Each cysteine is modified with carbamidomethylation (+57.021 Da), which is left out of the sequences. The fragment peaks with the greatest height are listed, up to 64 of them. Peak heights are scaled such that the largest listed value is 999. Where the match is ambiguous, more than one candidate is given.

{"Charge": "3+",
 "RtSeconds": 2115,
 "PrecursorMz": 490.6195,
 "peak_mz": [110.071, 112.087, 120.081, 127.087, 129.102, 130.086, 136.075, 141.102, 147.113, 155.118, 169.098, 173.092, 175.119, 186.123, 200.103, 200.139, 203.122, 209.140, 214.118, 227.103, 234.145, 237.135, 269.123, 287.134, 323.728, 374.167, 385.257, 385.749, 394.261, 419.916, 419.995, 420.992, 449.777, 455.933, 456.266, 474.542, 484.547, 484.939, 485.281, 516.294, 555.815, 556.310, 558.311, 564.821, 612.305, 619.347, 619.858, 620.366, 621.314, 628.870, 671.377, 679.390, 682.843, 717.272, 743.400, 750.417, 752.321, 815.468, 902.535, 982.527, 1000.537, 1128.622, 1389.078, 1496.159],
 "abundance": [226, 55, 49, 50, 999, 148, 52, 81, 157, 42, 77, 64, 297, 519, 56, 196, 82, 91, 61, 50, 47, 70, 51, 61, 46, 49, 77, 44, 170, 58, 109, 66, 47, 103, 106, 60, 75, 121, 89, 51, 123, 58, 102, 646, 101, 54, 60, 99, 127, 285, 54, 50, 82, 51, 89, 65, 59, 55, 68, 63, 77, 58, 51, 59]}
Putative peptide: NVKPEDVKRVASK
Confidence: firm, 99%
Lower-ranked matches: nothing close
Elemental formula: C63H112N20O20 | Intensity explained: 50% | Cleavages seen: 7 of 12 | Protein match: Mitochondrial-processing peptidase subunit alpha (PMPCA, Q10713) | Protein positions: 471-483 | Organism: Homo sapiens
Peak identities:
* 147.11 = y1+
* 234.15 = y2+
* 394.26 = y7++
* 902.54 = y8+
* 516.29 = y9++
* 564.82 = y10++
* 628.87 = y11++
* 214.12 = b2+
* 129.10 = y1-H2O+
* 130.09 = y1-NH3+
* 385.26 = y7-H2O++
* 385.75 = y7-NH3++
* 555.82 = y10-H2O++
* 556.31 = y10-NH3++
* 619.86 = y11-H2O++
* 186.12 = a2+
* 484.94 = precursor-NH3+++
* 112.09 = imm(R-NH3)

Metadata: The study's record names Homo sapiens and Mus musculus. enzyme=trypsin. Instrument | Q Exactive.